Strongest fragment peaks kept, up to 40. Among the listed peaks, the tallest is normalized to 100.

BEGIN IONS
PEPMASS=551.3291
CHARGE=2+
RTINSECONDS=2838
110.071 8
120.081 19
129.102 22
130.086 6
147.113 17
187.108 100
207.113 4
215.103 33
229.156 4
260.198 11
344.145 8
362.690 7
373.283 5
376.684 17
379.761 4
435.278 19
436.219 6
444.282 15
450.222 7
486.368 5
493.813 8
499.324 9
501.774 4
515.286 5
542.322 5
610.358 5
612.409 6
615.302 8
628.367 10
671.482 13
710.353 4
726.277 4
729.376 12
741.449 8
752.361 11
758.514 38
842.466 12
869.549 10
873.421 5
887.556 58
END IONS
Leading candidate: DVESGKLIIK
Estimated confidence: 0.99
Chemical formula: C49H88N12O16; Bonds covered: 8 of 9; Species: Homo sapiens; Stretches of unproven order: G5-K6
Assignments: 147.113 = y1 +K; 260.198 = y2 +I; 373.283 = y3 +I; 486.368 = y4 +L; 671.482 = y6 +GK; 758.514 = y7 +S; 379.761 = y7 2+; 887.556 = y8 +E; 444.282 = y8 2+; 493.813 = y9 2+ +V; 215.103 = b2 +DV; 344.145 = b3 +E; 729.376 = b7; 842.466 = b8 +I; 129.102 = y1-H2O; 130.086 = y1-NH3; 869.549 = y8-H2O; 435.278 = y8-H2O 2+; 187.108 = a2; 542.322 = precursor-H2O 2+

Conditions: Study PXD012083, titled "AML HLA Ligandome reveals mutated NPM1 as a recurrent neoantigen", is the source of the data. Species sampled: Homo sapiens. Sample conditions: clinical group: acute myeloid leukemia; extract: HLA-bound peptides (immunoprecipitation). There was no protease digestion in this experiment. Frag. method: HCD.